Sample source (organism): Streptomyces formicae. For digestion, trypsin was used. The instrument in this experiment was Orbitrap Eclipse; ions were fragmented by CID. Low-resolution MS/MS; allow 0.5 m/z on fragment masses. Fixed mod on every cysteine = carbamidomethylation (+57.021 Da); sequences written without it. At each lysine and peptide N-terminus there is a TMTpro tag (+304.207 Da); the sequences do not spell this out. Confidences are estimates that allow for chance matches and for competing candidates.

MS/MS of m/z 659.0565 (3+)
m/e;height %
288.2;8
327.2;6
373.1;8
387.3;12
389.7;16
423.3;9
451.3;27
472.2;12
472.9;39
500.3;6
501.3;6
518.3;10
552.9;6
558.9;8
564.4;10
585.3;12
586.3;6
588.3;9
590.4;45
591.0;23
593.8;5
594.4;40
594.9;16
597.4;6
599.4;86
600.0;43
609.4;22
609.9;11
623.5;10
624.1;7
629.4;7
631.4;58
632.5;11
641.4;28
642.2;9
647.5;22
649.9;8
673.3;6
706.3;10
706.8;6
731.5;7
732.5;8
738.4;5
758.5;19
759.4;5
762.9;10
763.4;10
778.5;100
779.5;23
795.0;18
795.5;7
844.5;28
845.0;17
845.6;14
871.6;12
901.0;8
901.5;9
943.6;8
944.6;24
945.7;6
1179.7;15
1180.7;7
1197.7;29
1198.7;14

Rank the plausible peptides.
VNLFPTQIEEIVLR - firm

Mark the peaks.
y2 288.2
y3 387.3
b2-17 501.3
b2 518.3
b7(2+) 552.9
y10-18(2+) 590.4
y10(2+) 599.4
b8(2+) 609.4
y5 629.4
b3 631.4
b3 M+1 632.5
b10(2+) 738.4
y6 758.5
y6 M+1 759.4
b4 778.5
b4 M+1 779.5
b11(2+) 795.0
b12(2+) 844.5
y7 871.6
b13(2+) 901.0
y10-18 1179.7
y10 1197.7
y10 M+1 1198.7

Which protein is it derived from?
Phenylacetate-coenzyme A ligase (paaF, A0ABY3WY52), residues 334 to 347; number of other genes with the same peptide: 1.

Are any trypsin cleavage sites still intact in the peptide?
None present.

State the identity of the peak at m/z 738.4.
mz=738.4; ion=b10(2+); description=the first 10 residues (VNLFPTQIEE), charge 2+

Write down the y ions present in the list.
y2, y3, y5, y6, y7 and y10.